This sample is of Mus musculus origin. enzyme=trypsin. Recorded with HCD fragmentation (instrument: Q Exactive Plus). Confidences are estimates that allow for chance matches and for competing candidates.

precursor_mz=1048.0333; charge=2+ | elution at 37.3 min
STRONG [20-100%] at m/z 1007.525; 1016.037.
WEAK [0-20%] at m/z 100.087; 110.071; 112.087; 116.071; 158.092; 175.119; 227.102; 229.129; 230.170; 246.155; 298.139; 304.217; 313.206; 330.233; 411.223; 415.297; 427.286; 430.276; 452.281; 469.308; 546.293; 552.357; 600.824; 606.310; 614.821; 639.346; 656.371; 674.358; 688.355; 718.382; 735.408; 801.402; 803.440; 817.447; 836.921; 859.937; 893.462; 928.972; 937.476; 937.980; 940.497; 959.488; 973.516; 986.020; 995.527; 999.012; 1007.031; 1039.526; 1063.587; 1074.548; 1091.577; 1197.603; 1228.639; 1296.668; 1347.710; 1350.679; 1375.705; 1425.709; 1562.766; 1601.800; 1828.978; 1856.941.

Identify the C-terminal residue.
It is arginine (R).

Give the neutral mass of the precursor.
A neutral mass of 2094.052 Da follows from (m/z − 1.00728) × 2.

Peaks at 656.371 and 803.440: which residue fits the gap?
It works out to 147.069, which fits phenylalanine (F) (residue mass 147.068).

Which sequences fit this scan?
(tmt)-M(ox)RHEVQEHFPEALAR
P(correct): 99%

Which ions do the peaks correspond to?
110.071,imm(H)
112.087,imm(R-NH3)
158.092,y1-NH3
175.119,y1
229.129,y2-NH3
230.170,intact tag
246.155,y2
298.139,int. PEA
411.223,int. PEAL
430.276,y4
469.308,b2-CH4SO
639.346,y6-NH3
656.371,y6
735.408,b4-CH4SO
803.440,y7
859.937,y14 2+
940.497,y8
1016.037,prec-CH4SO 2+
1039.526,prec-NH3 2+
1091.577,b7-CH4SO
1197.603,y10
1228.639,b8-CH4SO
1296.668,y11
1375.705,b9-CH4SO
1425.709,y12
1562.766,y13
1601.800,b11-CH4SO